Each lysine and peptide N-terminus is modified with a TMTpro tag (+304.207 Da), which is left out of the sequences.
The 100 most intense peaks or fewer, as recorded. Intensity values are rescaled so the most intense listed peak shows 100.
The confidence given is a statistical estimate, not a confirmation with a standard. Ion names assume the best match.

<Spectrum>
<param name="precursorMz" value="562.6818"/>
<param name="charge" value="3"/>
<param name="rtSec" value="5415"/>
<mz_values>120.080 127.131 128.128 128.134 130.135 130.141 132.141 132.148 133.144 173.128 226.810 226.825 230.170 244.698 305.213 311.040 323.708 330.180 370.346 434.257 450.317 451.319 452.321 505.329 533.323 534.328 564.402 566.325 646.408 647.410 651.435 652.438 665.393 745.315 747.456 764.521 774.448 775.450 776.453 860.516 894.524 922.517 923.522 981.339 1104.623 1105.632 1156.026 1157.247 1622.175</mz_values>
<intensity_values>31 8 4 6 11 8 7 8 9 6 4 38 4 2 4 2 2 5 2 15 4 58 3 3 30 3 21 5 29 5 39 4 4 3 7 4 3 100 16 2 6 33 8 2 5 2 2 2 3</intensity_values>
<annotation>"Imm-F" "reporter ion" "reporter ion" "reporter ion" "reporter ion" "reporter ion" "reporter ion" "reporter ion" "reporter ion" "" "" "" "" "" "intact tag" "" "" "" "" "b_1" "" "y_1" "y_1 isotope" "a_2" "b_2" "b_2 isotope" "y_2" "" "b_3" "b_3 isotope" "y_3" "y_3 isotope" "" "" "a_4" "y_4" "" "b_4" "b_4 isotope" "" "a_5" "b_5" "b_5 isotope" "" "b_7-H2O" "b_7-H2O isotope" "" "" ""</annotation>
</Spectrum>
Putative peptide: EVLEFLSLK (95%)
PTMs: only the fixed ones | Chemical formula: C67[13C]14H134N12[15N]4O21 | Precursor mass error: -1.5 ppm | Bond coverage: 8 of 8 | Protein: DNA polymerase III subunit delta' (holB, Q6MP27) | Location: 95-103 | Protein's organism: Bdellovibrio bacteriovorus | Observed mass: 1685.024 Da | Stretches of unproven order: none

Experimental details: Sample from Bdellovibrio bacteriovorus HD100. The sample: strain: HD100 and K-12 MG1655; material: cell pellet; genotype: wild type; medium: Ca/HEPES buffer. Enzymatic digestion was performed using trypsin. MS/MS acquired on Orbitrap Fusion Lumos.